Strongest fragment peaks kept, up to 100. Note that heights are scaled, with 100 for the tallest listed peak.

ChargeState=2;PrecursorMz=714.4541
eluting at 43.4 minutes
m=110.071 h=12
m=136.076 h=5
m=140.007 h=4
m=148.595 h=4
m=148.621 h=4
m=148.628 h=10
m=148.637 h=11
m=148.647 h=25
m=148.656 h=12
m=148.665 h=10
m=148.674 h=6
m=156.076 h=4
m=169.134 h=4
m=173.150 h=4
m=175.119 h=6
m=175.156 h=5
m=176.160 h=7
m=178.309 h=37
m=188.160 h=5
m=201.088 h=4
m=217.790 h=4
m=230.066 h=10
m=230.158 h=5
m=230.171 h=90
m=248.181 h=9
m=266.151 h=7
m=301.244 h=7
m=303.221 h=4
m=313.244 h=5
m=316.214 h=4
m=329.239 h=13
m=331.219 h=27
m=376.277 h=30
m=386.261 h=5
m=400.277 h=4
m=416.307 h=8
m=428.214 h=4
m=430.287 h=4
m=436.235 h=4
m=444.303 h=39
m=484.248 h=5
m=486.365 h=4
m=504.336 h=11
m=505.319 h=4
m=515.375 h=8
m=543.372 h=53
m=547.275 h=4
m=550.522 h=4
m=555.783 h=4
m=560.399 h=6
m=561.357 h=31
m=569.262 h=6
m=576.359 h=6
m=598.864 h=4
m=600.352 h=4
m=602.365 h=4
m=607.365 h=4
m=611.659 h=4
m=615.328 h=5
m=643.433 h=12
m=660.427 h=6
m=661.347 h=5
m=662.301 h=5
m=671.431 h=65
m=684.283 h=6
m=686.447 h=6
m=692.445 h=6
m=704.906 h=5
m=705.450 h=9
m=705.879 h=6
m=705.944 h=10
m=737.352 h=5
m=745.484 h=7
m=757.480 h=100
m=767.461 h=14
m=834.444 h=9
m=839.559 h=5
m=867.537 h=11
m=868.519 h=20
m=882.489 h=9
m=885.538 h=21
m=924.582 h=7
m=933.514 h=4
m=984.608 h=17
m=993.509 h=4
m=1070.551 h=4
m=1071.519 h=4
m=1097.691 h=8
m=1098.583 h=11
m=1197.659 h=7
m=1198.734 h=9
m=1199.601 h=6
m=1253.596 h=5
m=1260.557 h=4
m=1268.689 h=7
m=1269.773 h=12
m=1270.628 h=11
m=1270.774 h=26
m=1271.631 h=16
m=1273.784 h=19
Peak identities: 757.480 y5 | 230.171 cleaved tag | 671.431 b4 | 543.372 b3 | 444.303 b2 | 561.357 y3 | 376.277 y1 | 331.219 b1 | 885.538 y6 | 868.519 y6-NH3 | 984.608 y7 | 643.433 a4 | 504.336 y2 | 705.944 precursor-NH3 2+ | 705.450 precursor-H2O 2+ | 1097.691 y8 | 515.375 a3 | 416.307 a2 | 924.582 b7 | 660.427 y4 | 303.221 a1
Interpretation: [+229.1629]-TLVQPVGQK[+229.1629]
Reliability: 99%
Chemical formula: C59[13C]8H116N14[15N]2O17 | Matched intensity: 50% | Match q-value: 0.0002 | Precursor neutral mass: 1426.894 Da | Order not shown by the fragments: none

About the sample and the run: Species sampled: Arabidopsis thaliana. Recorded for this sample: strain: Col-4; material: seedlings; genotype: wild type; medium: half-strength Murashige and Skoog, 1% sucrose, agar; fraction: 5. Digestion was done with trypsin. Acquired on Orbitrap Fusion Lumos with HCD.